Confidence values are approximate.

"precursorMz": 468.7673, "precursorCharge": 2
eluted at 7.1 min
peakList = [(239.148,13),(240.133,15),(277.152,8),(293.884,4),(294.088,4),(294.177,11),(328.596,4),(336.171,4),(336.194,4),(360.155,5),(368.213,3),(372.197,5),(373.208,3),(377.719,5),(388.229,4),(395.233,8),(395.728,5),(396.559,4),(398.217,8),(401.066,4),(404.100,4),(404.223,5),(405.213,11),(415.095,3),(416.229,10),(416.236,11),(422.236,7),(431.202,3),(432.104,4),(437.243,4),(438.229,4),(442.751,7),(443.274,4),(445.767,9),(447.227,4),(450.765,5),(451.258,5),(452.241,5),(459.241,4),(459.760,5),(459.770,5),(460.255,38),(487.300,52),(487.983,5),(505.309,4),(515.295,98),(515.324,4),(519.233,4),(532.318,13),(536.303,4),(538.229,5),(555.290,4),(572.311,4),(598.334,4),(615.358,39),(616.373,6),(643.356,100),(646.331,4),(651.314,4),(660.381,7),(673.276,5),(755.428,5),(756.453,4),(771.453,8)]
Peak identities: b(6) = 643.356 | b(5) = 515.295 | a(5) = 487.300 | a(6) = 615.358 | precursor-NH3++ = 460.255 | y(2) = 294.177 | y(3)-NH3 = 405.213 | b(4) = 416.229 | b(4)-H2O = 398.217 | b(7) = 771.453 | y(2)-NH3 = 277.152 | y(3) = 422.236 | b(7)-NH3++ = 377.719 | precursor-H2O++ = 459.760 | a(4) = 388.229
Likeliest peptide: RGTTVQKF [95%]
Mass error: +1.3 ppm | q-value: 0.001 | Source protein: Divergent protein kinase domain 1A (Dipk1a, Q9D6I7) | Protein positions: 142-149 | Protein's organism: Mus musculus

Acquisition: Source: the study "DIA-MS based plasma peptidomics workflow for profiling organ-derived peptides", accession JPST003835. The origin of the sample is Mus musculus. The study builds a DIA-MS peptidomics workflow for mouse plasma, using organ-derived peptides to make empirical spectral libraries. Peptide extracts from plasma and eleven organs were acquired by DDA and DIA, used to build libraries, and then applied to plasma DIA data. Recorded for this sample: material: plasma; extract: endogenous peptide extract. Protease treatment was omitted before the peptides were measured. Tandem mass spectra were obtained on timsTOF HT.